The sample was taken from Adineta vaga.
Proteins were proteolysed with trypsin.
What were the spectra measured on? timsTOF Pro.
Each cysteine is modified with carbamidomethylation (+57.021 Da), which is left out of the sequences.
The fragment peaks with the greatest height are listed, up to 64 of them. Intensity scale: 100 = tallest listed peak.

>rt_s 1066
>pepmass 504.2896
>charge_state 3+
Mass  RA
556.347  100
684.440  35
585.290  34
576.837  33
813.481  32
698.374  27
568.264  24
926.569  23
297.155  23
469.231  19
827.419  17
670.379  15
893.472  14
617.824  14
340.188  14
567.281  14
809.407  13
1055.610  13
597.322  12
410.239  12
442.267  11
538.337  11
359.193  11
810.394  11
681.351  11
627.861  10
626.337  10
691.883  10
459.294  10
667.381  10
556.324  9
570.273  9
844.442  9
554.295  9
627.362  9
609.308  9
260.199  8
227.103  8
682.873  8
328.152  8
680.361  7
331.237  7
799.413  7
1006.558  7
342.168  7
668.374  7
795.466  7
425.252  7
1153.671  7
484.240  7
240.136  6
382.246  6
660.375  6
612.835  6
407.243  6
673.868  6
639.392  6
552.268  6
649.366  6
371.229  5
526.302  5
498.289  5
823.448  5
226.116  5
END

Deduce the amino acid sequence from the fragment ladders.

The precursor at m/z 504.2896 with charge 3+ has a neutral mass of 1509.847 Da.

Here is the y series, read from the C-terminus and starting from water plus a proton (19.018):
y2 260.199: +241.181 = a gap (could be K + L/I, in either order)
y3 331.237: +71.038 = A
y4 459.294: +128.057 = Q
y5 556.347: +97.053 = P
y6 684.440: +128.093 = K
y7 813.481: +129.041 = E
y8 926.569: +113.088 = L/I
y9 1055.610: +129.041 = E
From the end of the y ladder to the whole peptide (MH+): 455.24 = an unresolved gap

b ladder (N-terminus first), start = proton (1.007):
b 359.193: +358.186 = an unresolved gap
b 585.290: +226.097 = a gap (could be E + P, in either order)
b 698.374: +113.084 = L/I
b 827.419: +129.045 = E

Between the cleavages of b 359.193 and y 1055.610, by the precursor mass: 97.06 = P

These steps get as far as <358.186>PELEKPQA<241.181>, leaving the gaps open. I and L are not distinguished.

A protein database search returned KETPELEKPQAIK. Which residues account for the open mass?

The gap of 358.186 is KET, calculated 358.185.
The gap of 241.181 is IK, calculated 241.179.
Total: 1509.840 Da calculated, 1509.847 Da from the precursor.

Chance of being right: 0.99
What each peak is: y5 at 556.347, y6 at 684.440, b5 at 585.290, y10^2 at 576.837, y7 at 813.481, b6 at 698.374, b5-17 at 568.264, y8 at 926.569, int(PQA) at 297.155, int(PELE) at 469.231, b7 at 827.419, a6 at 670.379, b11-17^2 at 617.824, int(PEL) at 340.188, b5-18 at 567.281, b7-18 at 809.407, y9 at 1055.610, int(PELEK) at 597.322, int(PQAI) at 410.239, y4-17 at 442.267, b3 at 359.193, b7-17 at 810.394, b6-17 at 681.351, y11^2 iso1 at 627.861, b11^2 at 626.337, y12^2 at 691.883, y4 at 459.294, y11^2 at 627.362, y2 at 260.199, int(PE) at 227.103, b12^2 at 682.873, int(ETP) at 328.152, b6-18 at 680.361, y3 at 331.237, b3-17 at 342.168, y7-18 at 795.466, int(KPQA) at 425.252, b2-18 at 240.136, y7^2 at 407.243, b12-18^2 at 673.868, int(LEK) at 371.229, precursor-18^3 at 498.289